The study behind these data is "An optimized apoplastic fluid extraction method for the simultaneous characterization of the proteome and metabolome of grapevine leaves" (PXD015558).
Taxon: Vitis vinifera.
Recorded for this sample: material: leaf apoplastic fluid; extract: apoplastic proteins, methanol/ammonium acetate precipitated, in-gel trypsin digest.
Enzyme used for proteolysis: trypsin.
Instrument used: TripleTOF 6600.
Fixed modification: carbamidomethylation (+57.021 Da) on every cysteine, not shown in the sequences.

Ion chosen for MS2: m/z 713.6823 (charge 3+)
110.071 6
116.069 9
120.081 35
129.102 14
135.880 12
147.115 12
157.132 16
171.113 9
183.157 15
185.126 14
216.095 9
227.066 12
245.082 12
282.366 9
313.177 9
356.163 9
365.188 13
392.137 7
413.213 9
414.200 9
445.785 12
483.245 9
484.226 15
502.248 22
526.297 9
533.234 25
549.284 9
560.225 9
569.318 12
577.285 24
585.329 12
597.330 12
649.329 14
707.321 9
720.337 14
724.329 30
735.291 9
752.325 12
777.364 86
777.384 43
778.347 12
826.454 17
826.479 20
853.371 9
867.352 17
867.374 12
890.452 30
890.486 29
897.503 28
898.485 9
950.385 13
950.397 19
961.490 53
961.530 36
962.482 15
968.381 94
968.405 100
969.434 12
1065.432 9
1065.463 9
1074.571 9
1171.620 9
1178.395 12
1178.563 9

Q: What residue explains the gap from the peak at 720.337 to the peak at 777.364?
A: Difference 57.027, in line with glycine (G) (residue mass 57.021).

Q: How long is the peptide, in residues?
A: Number of residues: 19.

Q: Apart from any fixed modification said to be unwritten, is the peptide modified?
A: Yes, list oxidation on M18.

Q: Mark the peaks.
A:
147.115: y1+
365.188: y3+
502.248: y4+
649.329: y5+
720.337: y6+
777.364: y7+
890.452: y8+
961.490: y9+
1074.571: y10+
1171.620: y11+
414.200: b4+
724.329: b6+
853.371: b7+
968.405: b8+
1065.463: b9+
1178.563: b10+
129.102: y1-H2O+
826.454: y8-CH4SO+
897.503: y9-CH4SO+
962.482: y17-NH3++
560.225: b5-NH3+
707.321: b6-NH3+
950.385: b8-H2O+
171.113: a2+
157.132: int(IA-CO)
185.126: int(IA)
216.095: int(TN)
227.066: int(ED-H2O)
245.082: int(ED)
752.325: int(PTNYFE)
110.071: immonium H
120.081: immonium F

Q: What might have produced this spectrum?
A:
- TPTNYFEDPIAIGAFHAM[+15.9949]K - very strong, 98%

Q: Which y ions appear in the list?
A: y1, y3, y4, y5, y6, y7, y8, y9, y10 and y11.